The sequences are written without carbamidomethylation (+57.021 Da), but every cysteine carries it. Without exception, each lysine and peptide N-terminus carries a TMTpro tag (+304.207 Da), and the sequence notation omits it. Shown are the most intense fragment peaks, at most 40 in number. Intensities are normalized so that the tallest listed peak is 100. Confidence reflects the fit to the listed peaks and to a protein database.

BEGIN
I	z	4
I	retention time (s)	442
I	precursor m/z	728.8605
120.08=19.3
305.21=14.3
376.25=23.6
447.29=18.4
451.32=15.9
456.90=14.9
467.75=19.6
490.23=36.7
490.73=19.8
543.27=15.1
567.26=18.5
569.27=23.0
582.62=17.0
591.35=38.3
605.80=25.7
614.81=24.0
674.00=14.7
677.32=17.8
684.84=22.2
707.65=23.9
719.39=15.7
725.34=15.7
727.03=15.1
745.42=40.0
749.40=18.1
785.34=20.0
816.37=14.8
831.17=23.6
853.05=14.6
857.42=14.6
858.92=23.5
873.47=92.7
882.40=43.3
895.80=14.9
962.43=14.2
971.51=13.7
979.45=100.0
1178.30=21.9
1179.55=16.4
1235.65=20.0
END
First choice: AASGPGPEQEASFTVTVPPSEGSSYR
ID confidence: 90%
Modifications: only the fixed ones
Elemental formula: C120[13C]7H195N31[15N]2O45
Calculated mass: 2911.4160 Da
Matched intensity: 43%
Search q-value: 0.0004
Residues whose order the peaks leave open: S3-G4, P5-G6, P7-E8, Q9-V15, T16-V17, S20-E21, G22-R26
Ion assignments: 120.08 immonium F, 305.21 intact tag, 376.25 b1, 447.29 b2, 490.23 y9 2+, 569.27 y5, 591.35 b4, 745.42 b6, 785.34 y7, 882.40 y8, 962.43 y9-NH3, 971.51 b8, 979.45 y9, 1179.55 y11

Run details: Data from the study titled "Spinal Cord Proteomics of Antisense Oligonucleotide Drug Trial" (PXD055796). Organism of origin: Homo sapiens. Sample details: run type: fraction series; material: spinal cord tissue; extract: high-pH reversed-phase peptide fraction; fraction: 54. The digestion used trypsin. Which instrument and fragmentation? Orbitrap Astral and HCD.